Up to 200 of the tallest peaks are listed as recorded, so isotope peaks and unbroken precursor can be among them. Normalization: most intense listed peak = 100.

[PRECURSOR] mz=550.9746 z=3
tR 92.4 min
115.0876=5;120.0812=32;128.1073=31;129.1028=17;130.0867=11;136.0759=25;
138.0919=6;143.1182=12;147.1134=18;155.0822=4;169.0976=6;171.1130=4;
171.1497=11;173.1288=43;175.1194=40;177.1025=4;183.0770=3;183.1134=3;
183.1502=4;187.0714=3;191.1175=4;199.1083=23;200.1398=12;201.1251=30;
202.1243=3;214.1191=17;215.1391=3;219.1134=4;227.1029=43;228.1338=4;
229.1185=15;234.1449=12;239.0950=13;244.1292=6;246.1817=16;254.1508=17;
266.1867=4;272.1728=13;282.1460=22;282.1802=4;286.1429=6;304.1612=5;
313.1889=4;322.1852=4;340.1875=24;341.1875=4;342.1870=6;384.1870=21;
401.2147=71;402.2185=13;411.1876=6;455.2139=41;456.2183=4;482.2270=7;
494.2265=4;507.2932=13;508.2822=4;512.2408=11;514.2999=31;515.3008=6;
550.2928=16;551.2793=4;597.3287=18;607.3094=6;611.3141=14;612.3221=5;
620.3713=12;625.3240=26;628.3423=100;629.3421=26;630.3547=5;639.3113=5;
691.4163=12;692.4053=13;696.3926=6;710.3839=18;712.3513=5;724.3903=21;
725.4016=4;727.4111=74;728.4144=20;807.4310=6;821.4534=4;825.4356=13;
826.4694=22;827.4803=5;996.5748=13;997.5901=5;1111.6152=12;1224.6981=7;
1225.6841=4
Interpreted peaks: internal GL-CO 143.1182, internal GL 171.1130, a_2 173.1288, y_1 175.1194, b_2-H2O 183.1134, internal TP 199.1083, internal NL-CO 200.1398, b_2 201.1251, internal VN 214.1191, internal PE 227.1029, internal NL 228.1338, internal LD 229.1185, internal LDG 286.1429, y_2 304.1612, internal VVN 313.1889, internal PEL 340.1875, internal PEL M+1 341.1875, y_3-NH3 384.1870, y_3 401.2147, y_3 M+1 402.2185, internal PELD 455.2139, internal PELD M+1 456.2183, y_4 514.2999, y_4 M+1 515.3008, y_5-NH3 611.3141, y_5-NH3 M+1 612.3221, internal PELDGL 625.3240, y_5 628.3423, y_5 M+1 629.3421, y_6-NH3 710.3839, b_7 712.3513, y_6 727.4111, y_6 M+1 728.4144, b_8-H2O 807.4310, b_8 825.4356, y_10 1111.6152, y_11 1224.6981
Sequence: VTPELDGLVVNLPER
Confidence: firm, 99%
Runners-up: none close
Modifications: none; Matched intensity: 60%; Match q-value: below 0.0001; Protein match: Ferredoxin (Pden_4027, A1B999); Location: 91-105; Measured neutral mass: 1649.902 Da; Order not shown by the fragments: V1-T2, P3-E4, D6-G7

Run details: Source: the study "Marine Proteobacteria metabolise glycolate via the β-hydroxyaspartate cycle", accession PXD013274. The sample originates from Paracoccus denitrificans PD1222. The sample: strain: PD1222; material: cells; time: mid-exponential phase; extract: SDS lysate, tryptic peptides (SP3). Proteolysis: trypsin. Analysis was carried out on Q Exactive.